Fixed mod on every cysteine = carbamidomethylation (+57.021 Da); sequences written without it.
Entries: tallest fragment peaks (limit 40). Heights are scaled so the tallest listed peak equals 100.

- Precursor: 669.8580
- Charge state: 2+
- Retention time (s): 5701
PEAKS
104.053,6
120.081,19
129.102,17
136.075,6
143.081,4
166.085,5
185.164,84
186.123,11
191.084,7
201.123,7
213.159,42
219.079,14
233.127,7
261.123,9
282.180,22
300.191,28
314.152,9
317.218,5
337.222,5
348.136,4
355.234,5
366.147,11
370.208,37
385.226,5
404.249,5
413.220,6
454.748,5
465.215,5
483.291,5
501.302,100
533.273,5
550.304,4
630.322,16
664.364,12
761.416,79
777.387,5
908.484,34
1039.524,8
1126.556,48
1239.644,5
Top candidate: VLSMFPYPSGKL
ID confidence: 99%
Mods: none; Intensity explained: 90%; Bond coverage: 9 of 11; Source protein: Leucine--tRNA ligase, mitochondrial (LARS2, Q15031); Position in protein: 86-97; Measured neutral mass: 1337.701 Da; Order taken from the database: G10-L12
What each peak is: y3+ = 317.218, y4+ = 404.249, y5+ = 501.302, y6+ = 664.364, y7+ = 761.416, y8+ = 908.484, y8++ = 454.748, y9+ = 1039.524, y10+ = 1126.556, y11+ = 1239.644, b2+ = 213.159, b3+ = 300.191, y5-H2O+ = 483.291, b3-H2O+ = 282.180, b4-H2O+ = 413.220, a2+ = 185.164, GK internal = 186.123, SM-CO internal = 191.084, LS internal = 201.123, SM internal = 219.079, PY-CO internal = 233.127, PY internal = 261.123, SMF-H2O internal = 348.136, SMF internal = 366.147, PSGK internal = 370.208, PYPSGK internal = 630.322, immonium M = 104.053, immonium F = 120.081, immonium Y = 136.075

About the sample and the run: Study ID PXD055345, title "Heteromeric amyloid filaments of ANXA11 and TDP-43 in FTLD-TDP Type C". The sample originates from Homo sapiens. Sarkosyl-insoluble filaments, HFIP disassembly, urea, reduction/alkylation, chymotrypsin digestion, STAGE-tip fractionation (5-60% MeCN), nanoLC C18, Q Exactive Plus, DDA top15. Conditions of this sample: material: prefrontal cortex, sarkosyl-insoluble filament extract; clinical group: FTLD-TDP type C; extract: sarkosyl-insoluble, chymotrypsin digest; fraction: 5. The protease here was chymotrypsin. How were the spectra acquired? On Q Exactive Plus, using HCD.